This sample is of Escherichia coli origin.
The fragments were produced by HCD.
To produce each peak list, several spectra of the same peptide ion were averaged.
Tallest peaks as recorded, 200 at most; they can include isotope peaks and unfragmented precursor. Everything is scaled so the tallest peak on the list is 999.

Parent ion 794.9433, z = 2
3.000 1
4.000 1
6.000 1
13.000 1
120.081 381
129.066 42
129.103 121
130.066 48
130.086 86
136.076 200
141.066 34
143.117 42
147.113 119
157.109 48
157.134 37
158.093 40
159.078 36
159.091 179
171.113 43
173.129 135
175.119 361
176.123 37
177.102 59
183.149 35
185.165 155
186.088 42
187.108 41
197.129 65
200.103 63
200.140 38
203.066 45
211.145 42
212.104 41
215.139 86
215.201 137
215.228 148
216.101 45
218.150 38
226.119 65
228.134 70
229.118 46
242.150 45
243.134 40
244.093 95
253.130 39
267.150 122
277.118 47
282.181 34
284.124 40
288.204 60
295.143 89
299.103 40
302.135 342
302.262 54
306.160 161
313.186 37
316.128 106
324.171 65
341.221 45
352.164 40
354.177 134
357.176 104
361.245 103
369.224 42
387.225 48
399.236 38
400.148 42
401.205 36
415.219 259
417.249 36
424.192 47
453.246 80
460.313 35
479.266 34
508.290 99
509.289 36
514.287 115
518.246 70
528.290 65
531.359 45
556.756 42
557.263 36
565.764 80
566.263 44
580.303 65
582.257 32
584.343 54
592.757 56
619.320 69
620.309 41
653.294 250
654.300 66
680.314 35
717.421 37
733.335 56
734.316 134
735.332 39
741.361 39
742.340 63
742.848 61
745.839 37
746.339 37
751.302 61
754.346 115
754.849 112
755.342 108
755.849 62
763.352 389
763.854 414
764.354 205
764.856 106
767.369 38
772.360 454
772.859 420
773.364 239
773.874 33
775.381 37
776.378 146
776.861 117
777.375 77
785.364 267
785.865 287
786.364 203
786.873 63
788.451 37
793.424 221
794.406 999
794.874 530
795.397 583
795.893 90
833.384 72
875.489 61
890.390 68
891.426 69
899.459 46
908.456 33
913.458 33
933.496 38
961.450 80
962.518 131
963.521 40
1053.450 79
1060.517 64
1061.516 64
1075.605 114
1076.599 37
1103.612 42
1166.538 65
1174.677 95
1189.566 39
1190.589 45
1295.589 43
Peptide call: SDVIVISSAADAVTIK (prob. 99%)
Mods: none; Chemical formula: C69H121N17O25; Theoretical neutral mass: 1587.8720 Da; Intensity explained: 12%; Residues the ladder does not order: S1-D2, A10-D11, T14-I15
Assignments:
302.135 b_3
415.219 b_4
962.518 y_10
129.103 y_1-H2O
147.113 y_1
514.287 b_5
1075.605 y_11
361.245 y_3
1174.677 y_12
130.086 y_1-NH3
875.489 y_9
387.225 a_4
531.359 y_5
203.066 b_2
284.124 b_3-H2O
963.521 y_10 iso1
1076.599 y_11 iso1
717.421 y_7
788.451 y_8
460.313 y_4